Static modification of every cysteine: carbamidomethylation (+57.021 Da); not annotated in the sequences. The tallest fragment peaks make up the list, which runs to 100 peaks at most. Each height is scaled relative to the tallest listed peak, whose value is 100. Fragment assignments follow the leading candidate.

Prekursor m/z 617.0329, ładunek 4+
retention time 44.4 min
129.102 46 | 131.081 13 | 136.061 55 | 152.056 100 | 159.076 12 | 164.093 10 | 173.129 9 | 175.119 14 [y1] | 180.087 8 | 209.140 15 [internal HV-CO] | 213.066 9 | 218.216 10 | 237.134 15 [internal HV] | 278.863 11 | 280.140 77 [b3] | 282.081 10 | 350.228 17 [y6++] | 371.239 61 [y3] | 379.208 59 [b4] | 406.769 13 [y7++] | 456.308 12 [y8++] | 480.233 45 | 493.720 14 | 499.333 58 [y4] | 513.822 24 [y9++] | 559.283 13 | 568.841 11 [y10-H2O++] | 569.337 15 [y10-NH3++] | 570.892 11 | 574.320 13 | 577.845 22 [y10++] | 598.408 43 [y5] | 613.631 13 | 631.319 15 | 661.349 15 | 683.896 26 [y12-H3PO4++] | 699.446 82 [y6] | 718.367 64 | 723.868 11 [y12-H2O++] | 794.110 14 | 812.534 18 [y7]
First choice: AAHVPENS(+79.97)DT(+79.97)EQDVLTVKPVR
Posterior probability: 0.99
PTMs: phosphorylation on S8 and phosphorylation on T10
Formula: C98H163N29O41P2
Calculated mass: 2464.1036 Da
Share of listed intensity explained: 54%
Bonds covered: 11 of 20
Taxon: Homo sapiens
Neutral mass: 2464.102 Da
Residues whose order the peaks leave open: A1-H3, P5-E11, P19-V20

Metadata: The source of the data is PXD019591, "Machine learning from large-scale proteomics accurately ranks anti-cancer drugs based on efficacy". The sample analysed here came from Homo sapiens. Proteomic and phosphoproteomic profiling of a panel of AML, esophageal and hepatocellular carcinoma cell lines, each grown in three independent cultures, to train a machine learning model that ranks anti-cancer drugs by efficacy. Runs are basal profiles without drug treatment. The sample: material: cancer cell line. The proteins underwent trypsin digestion. The instrument used was Q Exactive Plus.